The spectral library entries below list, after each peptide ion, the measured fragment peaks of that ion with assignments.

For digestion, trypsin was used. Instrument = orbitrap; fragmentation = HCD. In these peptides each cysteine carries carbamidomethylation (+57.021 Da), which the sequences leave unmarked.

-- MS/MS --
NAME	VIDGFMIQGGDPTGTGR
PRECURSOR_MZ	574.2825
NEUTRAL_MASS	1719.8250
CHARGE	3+
      mass norm. int. Annotation
   120.081      0.330 immonium F
   145.187      0.097
   149.023      0.139
   159.113      0.191
   171.114      0.159
   175.118      0.109         y1
   185.165      0.411         a2
   226.460      0.508
   242.152      0.137
   294.657      0.459       y6++
   320.125      0.318 internal DGF
   322.085      0.162
   390.212      0.137         y4
   451.162      0.205 internal DGFM
   483.735      0.108
   491.258      0.230         y5
   564.246      0.129
   570.301      0.133     y6-H2O
   588.307      1.000         y6
   589.321      0.176
   663.315      0.195         b6
   717.388      0.213
   760.354      0.131         y8
   817.380      0.444         y9
   874.428      0.126
   928.402      0.137    y10-NH3
   945.440      0.236        y10
   985.634      0.120
Estimated confidence: 0.99

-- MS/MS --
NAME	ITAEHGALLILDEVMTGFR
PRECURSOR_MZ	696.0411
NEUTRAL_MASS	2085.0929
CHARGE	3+
      mass norm. int. Annotation
   136.076      0.436
   141.241      0.230
   169.133      0.674
   175.118      0.378         y1
   194.942      0.175
   197.128      0.493     b2-H2O
   226.447      0.699
   226.478      0.469
   266.144      0.204
   269.567      0.206
   284.158      0.242
   329.077      0.199
   379.213      0.225         y3
   480.259      0.311         y4
   611.295      0.868         y5
   680.332      0.370         b7
   710.364      0.553         y6
   716.437      0.208
   793.418      0.727         b8
   839.408      0.573         y7
   906.506      1.000         b9
   954.439      0.778         y8
   994.442      0.610
  1019.582      0.522        b10
  1067.510      0.412         y9
  1194.562      0.716
Estimated confidence: 0.99